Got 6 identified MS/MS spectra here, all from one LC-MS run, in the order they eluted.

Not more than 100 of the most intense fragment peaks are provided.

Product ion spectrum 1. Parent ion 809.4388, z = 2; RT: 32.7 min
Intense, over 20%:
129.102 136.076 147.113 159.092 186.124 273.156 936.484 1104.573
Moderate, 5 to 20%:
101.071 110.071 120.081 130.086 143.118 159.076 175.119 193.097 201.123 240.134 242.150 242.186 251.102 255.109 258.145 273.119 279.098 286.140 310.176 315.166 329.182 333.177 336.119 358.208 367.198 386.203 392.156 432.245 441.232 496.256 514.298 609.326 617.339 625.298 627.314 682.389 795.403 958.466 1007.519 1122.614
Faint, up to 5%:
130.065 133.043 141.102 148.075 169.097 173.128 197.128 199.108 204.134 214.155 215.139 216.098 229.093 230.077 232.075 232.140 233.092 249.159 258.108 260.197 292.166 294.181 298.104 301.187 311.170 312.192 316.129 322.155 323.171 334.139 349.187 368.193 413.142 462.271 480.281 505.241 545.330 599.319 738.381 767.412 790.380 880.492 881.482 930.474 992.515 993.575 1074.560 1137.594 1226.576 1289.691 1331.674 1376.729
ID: AGISGKPAPTIEWYK (0.99)
Elemental formula: C76H116N18O21 | Bond coverage: 11 of 14 | Precursor neutral mass: 1616.863 Da
Identified fragments:
101.071: a2
129.102: y1-18
130.086: y1-17
136.076: Imm-Y
147.113: y1
159.092: Imm-W
214.155: a3
240.134: internal GIS-18
242.150: b3
258.145: internal GIS
273.156: internal SGK
292.166: y2-18
294.181: internal PTI-18
301.187: a4
310.176: y2
311.170: b4-18
312.192: internal PTI
315.166: internal GISG
329.182: b4
358.208: a5
367.198: internal PAPT
368.193: b5-18
386.203: b5
441.232: internal PTIE
480.281: internal PAPTI
496.256: y3
514.298: b6
609.326: internal PAPTIE
625.298: y4
627.314: internal PTIEW
682.389: b8
738.381: y5
790.380: internal PTIEWY
880.492: b10
936.484: y7
993.575: b11
1007.519: y8
1104.573: y9
1122.614: b12
1289.691: y11
1376.729: y12

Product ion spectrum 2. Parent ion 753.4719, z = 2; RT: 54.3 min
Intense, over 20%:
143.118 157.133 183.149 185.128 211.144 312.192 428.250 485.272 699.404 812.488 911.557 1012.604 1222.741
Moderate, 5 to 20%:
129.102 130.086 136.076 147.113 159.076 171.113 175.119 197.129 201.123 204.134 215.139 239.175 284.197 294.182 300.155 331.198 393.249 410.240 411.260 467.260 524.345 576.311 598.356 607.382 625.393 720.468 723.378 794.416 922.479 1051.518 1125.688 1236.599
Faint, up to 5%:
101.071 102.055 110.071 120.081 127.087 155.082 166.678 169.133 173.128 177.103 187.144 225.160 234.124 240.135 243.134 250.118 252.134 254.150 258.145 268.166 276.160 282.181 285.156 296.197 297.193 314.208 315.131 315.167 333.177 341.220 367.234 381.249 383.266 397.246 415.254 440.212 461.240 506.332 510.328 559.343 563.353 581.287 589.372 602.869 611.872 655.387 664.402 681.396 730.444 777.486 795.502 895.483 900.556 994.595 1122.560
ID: IAVPITVITLGPPSK (0.99)
Elemental formula: C71H124N16O19 | Bond coverage: 12 of 14 | Precursor neutral mass: 1504.929 Da
Identified fragments:
127.087: internal GP-28
129.102: y1-18
130.086: y1-17
143.118: internal AV-28
147.113: y1
155.082: internal GP
157.133: a2
169.133: internal VP-28
171.113: internal AV
173.128: internal TV-28
183.149: internal PI-28
185.128: b2
187.144: internal IT-28
197.129: internal VP
201.123: internal TV
211.144: internal PI
215.139: internal IT
252.134: internal GPP
268.166: internal AVP
284.197: b3
294.182: internal PIT-18
296.197: internal ITV-18
312.192: internal PIT
314.208: internal ITV
331.198: y3
381.249: b4
410.240: y4-18
411.260: internal VPIT
415.254: internal TVIT
428.250: y4
467.260: y5-18
485.272: y5
524.345: internal PITVI
563.353: y11^2+
598.356: y6
602.869: y12-18^2+
611.872: y12^2+
625.393: internal PITVIT
681.396: y7-18
699.404: y7
812.488: y8
911.557: y9
994.595: y10-18
1012.604: y10
1125.688: y11
1222.741: y12

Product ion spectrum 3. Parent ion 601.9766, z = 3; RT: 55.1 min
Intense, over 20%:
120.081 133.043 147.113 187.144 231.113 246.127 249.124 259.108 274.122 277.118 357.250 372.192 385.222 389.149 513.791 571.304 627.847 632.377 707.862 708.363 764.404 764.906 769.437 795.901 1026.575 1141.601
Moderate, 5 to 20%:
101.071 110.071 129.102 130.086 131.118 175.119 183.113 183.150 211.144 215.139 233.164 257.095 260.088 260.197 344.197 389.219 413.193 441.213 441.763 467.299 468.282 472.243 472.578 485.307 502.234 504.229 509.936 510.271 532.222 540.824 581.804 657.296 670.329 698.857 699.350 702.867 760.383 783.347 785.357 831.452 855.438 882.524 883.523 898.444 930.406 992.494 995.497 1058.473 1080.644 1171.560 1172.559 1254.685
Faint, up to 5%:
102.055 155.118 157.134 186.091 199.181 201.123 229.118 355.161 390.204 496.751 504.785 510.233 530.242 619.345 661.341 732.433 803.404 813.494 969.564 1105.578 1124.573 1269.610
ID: EFLC[Carbamidomethyl]IN[Deamidated]GSIHFQPLK (0.99)
Elemental formula: C83H126N20O23S | Bond coverage: 12 of 14 | Precursor neutral mass: 1802.908 Da
Identified fragments:
101.071: Imm-Q
102.055: a1
110.071: Imm-H
120.081: Imm-F
129.102: y1-18
130.086: y1-17
133.043: Imm-C(cam)
147.113: y1
183.113: internal SI-18
183.150: internal PL-28
201.123: internal SI
211.144: internal PL
229.118: internal IN[Deamidated]
246.127: internal LC[Carbamidomethyl]-28
249.124: a2
259.108: b2-18
260.088: internal N[Deamidated]GS
260.197: y2
274.122: internal LC[Carbamidomethyl]
277.118: b2
357.250: y3
372.192: b3-18
385.222: y6^2+
389.149: internal C[Carbamidomethyl]IN[Deamidated]
390.204: b3
413.193: internal HFQ
441.763: y7^2+
467.299: y4-18
468.282: y4-17
472.243: y12^3+
472.578: y12^3+ iso1
485.307: y4
502.234: internal LC[Carbamidomethyl]IN[Deamidated]
504.785: y9-18^2+
509.936: y13^3+
510.271: y13^3+ iso1
513.791: y9^2+
532.222: b4-18
571.304: y10^2+
627.847: y11^2+
632.377: y5
698.857: y12-18^2+
699.350: y12-17^2+
707.862: y12^2+
708.363: y12^2+ iso1
764.404: y13^2+
764.906: y13^2+ iso1
769.437: y6
882.524: y7
883.523: y7 iso1
1026.575: y9
1124.573: y10-17
1141.601: y10
1254.685: y11

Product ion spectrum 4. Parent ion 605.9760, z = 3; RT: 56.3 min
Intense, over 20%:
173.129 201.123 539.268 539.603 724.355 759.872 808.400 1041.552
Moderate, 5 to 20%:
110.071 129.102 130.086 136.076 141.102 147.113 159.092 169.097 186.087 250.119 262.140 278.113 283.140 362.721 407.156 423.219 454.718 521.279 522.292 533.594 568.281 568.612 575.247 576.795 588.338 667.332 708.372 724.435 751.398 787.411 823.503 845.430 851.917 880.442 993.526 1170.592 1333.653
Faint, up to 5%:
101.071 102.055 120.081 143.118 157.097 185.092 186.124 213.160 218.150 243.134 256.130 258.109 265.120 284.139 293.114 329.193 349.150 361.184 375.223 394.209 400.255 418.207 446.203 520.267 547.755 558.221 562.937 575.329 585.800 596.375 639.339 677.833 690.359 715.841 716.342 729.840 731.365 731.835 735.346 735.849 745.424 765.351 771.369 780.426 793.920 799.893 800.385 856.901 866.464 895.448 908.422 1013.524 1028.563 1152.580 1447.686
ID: ISPANYEPVHWFLDK (0.99)
Elemental formula: C87H122N20O23 | Bond coverage: 13 of 14 | Precursor neutral mass: 1814.906 Da
Identified fragments:
102.055: Imm-E
110.071: Imm-H
120.081: Imm-F
129.102: y1-18
130.086: y1-17
136.076: Imm-Y
141.102: internal PA-28
147.113: y1
157.097: internal SP-28
159.092: Imm-W
169.097: internal PA
173.129: a2
185.092: internal SP
186.087: internal AN
201.123: b2
250.119: internal NY-28
256.130: internal SPA
262.140: y2
265.120: internal YE-28
278.113: internal NY
283.140: internal PAN
293.114: internal YE
349.150: internal ANY
375.223: y3
407.156: internal NYE
423.219: y6^2+
446.203: internal PANY
520.267: internal PVHW
521.279: y8^2+
522.292: y4
539.268: y13^3+
539.603: y13^3+ iso1
568.281: y14^3+
568.612: y14^3+ iso1
575.247: internal PANYE
576.795: y9-18^2+
585.800: y9^2+
667.332: y10^2+
690.359: y5-18
708.372: y5
715.841: y11-17^2+
716.342: y11-17^2+ iso1
724.355: y11^2+
759.872: y12^2+
799.893: y13-17^2+
808.400: y13^2+
845.430: y6
851.917: y14^2+
1041.552: y8
1152.580: y9-18
1170.592: y9
1333.653: y10

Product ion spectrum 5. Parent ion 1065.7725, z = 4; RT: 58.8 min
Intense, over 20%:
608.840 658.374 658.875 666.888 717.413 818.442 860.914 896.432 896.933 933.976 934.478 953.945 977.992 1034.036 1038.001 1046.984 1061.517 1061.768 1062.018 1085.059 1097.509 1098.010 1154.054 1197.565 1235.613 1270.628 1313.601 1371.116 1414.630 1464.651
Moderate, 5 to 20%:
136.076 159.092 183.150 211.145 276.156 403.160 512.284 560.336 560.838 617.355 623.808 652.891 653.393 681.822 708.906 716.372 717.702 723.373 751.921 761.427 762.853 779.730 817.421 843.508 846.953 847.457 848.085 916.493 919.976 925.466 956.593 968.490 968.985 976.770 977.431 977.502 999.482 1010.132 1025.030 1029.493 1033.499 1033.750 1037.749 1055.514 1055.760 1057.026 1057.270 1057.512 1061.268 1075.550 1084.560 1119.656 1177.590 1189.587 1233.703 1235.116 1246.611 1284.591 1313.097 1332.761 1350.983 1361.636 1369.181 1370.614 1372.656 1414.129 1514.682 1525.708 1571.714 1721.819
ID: [Carbamyl]-IPGPPGKPVIYNVTSDGMSLTWDAPVYDGGSEVTGFHVEK (0.90)
Elemental formula: C192H287N47O61S | Bond coverage: 16 of 39 | Precursor neutral mass: 4259.061 Da
Identified fragments:
136.076: Imm-Y
159.092: Imm-W
276.156: y2
403.160: internal TWD
512.284: y4
623.808: y12^2+
716.372: y6
762.853: y14^2+
817.421: y7
860.914: y16^2+
896.432: y17^2+
896.933: y17^2+ iso1
916.493: y8
925.466: b18-17^2+
933.976: b18^2+
934.478: b18^2+ iso1
953.945: y18^2+
968.490: b19-18^2+
968.985: b19-17^2+
1025.030: b20-18^2+
1034.036: b20^2+
1046.984: y19^2+
1061.268: precursor-18^4+
1061.517: precursor-17^4+
1061.768: precursor-17^4+ iso1
1062.018: precursor-17^4+ iso2
1075.550: b21-18^2+
1084.560: b21^2+
1085.059: b21^2+ iso1
1097.509: y20^2+
1098.010: y20^2+ iso1
1154.054: y21^2+
1177.590: b22^2+
1189.587: y11
1197.565: y22^2+
1235.116: b23^2+
1235.613: b23^2+ iso1
1246.611: y12
1270.628: b24^2+
1361.636: y13

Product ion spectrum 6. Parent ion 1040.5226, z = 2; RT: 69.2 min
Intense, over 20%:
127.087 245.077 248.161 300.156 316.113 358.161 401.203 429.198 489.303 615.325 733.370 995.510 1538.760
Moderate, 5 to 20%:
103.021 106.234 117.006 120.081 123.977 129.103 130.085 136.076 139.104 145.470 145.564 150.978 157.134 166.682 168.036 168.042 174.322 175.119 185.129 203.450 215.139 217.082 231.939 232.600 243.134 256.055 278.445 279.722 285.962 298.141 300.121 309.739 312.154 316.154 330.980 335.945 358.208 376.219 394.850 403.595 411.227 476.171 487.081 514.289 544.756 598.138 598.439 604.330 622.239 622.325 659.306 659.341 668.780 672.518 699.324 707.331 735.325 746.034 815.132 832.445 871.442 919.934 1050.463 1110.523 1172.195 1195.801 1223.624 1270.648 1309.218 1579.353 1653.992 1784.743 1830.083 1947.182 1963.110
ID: LADEIN[Deamidated]SIIDYVEDIQTK (0.99)
Elemental formula: C91H146N20O35 | Bond coverage: 13 of 17 | Precursor neutral mass: 2079.031 Da
Identified fragments:
129.103: y1-18
130.085: y1-17
136.076: Imm-Y
157.134: a2
185.129: b2
248.161: y2
300.156: b3
316.113: internal ADE
358.161: internal DEI
358.208: y3-18
376.219: y3
401.203: a4
429.198: b4
489.303: y4
604.330: y5
733.370: y6
832.445: y7
995.510: y8
1110.523: y9
1223.624: y10
1538.760: y13

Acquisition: organism=Homo sapiens. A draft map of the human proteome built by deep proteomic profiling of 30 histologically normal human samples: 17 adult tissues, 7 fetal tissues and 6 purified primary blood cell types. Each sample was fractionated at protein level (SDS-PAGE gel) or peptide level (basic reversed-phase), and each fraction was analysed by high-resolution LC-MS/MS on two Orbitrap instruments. Recorded for this sample: clinical group: histologically normal; time: adult; material: heart; extract: SDS-PAGE gel protein fractionation; method: gel fractionation, LTQ Orbitrap Velos; fraction: 01. Proteolytic enzyme: trypsin. Precursor fragmentation: HCD.